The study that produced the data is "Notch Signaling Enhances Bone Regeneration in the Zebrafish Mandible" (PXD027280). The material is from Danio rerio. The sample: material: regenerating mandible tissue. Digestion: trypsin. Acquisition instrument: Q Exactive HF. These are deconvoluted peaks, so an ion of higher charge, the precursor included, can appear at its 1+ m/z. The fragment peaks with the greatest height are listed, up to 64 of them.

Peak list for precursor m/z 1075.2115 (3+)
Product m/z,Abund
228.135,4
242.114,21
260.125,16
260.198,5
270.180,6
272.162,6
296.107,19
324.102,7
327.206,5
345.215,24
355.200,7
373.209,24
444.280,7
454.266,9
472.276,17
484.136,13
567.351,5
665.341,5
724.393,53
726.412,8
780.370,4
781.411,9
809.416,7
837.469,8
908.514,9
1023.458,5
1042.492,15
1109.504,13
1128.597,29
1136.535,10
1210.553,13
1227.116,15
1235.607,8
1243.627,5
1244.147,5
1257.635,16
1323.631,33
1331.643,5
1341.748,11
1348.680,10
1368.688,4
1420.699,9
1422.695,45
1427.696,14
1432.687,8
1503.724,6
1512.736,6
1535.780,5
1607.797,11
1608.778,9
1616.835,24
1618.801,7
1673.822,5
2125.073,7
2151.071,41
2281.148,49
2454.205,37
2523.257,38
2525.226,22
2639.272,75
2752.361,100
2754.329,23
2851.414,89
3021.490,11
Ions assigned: 242.114 b3-18, 260.125 b3, 270.180 int GIV, 272.162 int TGI, 345.215 a4, 355.200 b4-18, 373.209 b4, 444.280 a5, 454.266 b5-18, 472.276 b5, 567.351 b6-18, 724.393 y6, 837.469 y7, 908.514 y8, 1128.597 y10, 1227.116 y22^2, 1257.635 y11, 1420.699 y12, 1607.797 b16, 1616.835 y14, 2125.073 y18, 2281.148 y20, 2639.272 y24, 2752.361 y25, 2851.414 y26, 3021.490 y28
Proposed peptide: TTGIVLDAGDGVTH(cam)NVPVYEGYALPHAIMR (prob. 65%)